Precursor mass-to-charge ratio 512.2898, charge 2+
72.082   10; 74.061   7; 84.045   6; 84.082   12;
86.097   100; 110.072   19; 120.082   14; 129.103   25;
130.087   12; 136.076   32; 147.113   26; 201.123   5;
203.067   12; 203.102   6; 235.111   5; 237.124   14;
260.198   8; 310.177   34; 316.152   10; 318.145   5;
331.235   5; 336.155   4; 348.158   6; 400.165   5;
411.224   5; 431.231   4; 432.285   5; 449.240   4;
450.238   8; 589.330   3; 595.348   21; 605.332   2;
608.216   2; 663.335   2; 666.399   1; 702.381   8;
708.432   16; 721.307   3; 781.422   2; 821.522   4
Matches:
  SDIIYTAIK (0.99)
Formula: C47H78N10O15; Calculated monoisotopic mass: 1022.5648 Da; Mass error: +0.2 ppm; Matched intensity: 66%; Bond coverage: 7 of 8; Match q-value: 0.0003; Protein's organism: Plasmodium falciparum; Observed mass: 1022.565 Da; Residues whose order the peaks leave open: S1-D2
Ions assigned:
ion	m/z
y1+	147.113
y2+	260.198
y3+	331.235
y4+	432.285
y5+	595.348
y6+	708.432
y7+	821.522
b2+	203.067
b3+	316.152
y1-H2O+	129.103
y1-NH3+	130.087
b4-H2O+	411.224
int(YTA-H2O)	318.145
int(YTA)	336.155
int(IYTA)	449.240
imm(T)	74.061
imm(K-NH3)	84.082
imm(L/I)	86.097
imm(Y)	136.076

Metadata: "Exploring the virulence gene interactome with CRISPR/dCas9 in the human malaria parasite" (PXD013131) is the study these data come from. The sample analysed here came from Plasmodium falciparum 3D7. Recorded for this sample: strain: 3D7. For digestion, trypsin was used. Spectra from Q Exactive HF-X, fragmentation method HCD.